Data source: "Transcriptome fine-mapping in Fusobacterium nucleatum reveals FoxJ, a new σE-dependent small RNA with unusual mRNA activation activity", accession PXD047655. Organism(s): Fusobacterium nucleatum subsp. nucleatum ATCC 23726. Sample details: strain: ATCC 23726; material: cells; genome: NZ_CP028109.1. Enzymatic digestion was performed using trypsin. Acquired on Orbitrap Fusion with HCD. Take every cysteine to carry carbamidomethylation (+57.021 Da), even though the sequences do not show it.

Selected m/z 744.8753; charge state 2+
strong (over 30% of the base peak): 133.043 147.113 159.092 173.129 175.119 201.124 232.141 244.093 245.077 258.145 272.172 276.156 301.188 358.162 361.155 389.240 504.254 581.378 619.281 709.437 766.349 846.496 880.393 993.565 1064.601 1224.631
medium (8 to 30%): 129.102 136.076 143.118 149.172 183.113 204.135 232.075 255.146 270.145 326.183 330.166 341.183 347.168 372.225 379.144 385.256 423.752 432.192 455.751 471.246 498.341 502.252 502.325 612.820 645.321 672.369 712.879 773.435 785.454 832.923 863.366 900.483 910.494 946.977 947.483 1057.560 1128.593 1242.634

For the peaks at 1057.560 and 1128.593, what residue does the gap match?
The gap equals 71.033 and corresponds to alanine (A), which has a residue mass of 71.037.

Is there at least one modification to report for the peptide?
Yes, it carries oxidation on M8.

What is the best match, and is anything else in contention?
SICAFHQM(ox)ILPR - 0.99

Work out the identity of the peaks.
173.129 a2 | 846.496 y7-CH4SO | 709.437 y6-CH4SO | 272.172 y2 | 1064.601 y9-CH4SO | 1224.631 y10-CH4SO | 133.043 immonium C(cam) | 201.124 b2 | 581.378 y5-CH4SO | 993.565 y8-CH4SO | 361.155 b3 | 175.119 y1 | 423.752 y7-CH4SO²⁺ | 385.256 y3 | 712.879 precursor-CH4SO²⁺ | 910.494 y7 | 255.146 y2-NH3 | 773.435 y6 | 183.113 b2-H2O | 1057.560 y8 | 1128.593 y9 | 432.192 b4 | 455.751 y7²⁺ | 498.341 y4 | 379.144 int(CAF)

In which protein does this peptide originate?
Glutaconyl-CoA decarboxylase subunit alpha (gcdA, D5RC23), residues 562 to 573.

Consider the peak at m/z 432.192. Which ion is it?
m/z: 432.192 | Ion: b4 | Description: the first 4 residues (SICA), charge 1+